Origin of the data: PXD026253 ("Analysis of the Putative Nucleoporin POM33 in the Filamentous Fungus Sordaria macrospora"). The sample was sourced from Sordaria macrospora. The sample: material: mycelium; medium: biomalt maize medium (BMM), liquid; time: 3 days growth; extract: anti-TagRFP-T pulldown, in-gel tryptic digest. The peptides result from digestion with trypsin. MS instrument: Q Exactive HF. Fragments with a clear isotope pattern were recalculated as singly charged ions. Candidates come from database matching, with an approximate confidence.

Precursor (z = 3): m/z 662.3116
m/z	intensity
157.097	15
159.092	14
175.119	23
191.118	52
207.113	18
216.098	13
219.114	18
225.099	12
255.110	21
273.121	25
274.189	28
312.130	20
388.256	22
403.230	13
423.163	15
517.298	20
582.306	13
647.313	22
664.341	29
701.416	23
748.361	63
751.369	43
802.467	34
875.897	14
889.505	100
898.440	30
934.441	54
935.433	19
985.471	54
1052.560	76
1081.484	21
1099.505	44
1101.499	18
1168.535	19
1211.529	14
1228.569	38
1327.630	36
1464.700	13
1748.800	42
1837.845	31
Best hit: FAQSSHVQN[+0.9840]SFSNFEVR [50%] or FAQSSHVQ[+0.9840]NSFSNFEVR [45%]
Positional isomers that this scan does not fully resolve.
Species: Sordaria macrospora
Precursor neutral mass: 1983.913 Da
Peak labels (top candidate):
* 175.119 = y_1
* 191.118 = a_2
* 216.098 = int(QS)
* 219.114 = b_2
* 225.099 = int(SH)
* 274.189 = y_2
* 312.130 = int(SSH)
* 403.230 = y_3
* 647.313 = y_5-NH3
* 664.341 = y_5
* 751.369 = y_6
* 898.440 = y_7
* 985.471 = y_8
* 1211.529 = y_10-NH3
* 1228.569 = y_10
* 1327.630 = y_11
* 1464.700 = y_12
* 1748.800 = y_15-H2O
* 1837.845 = y_16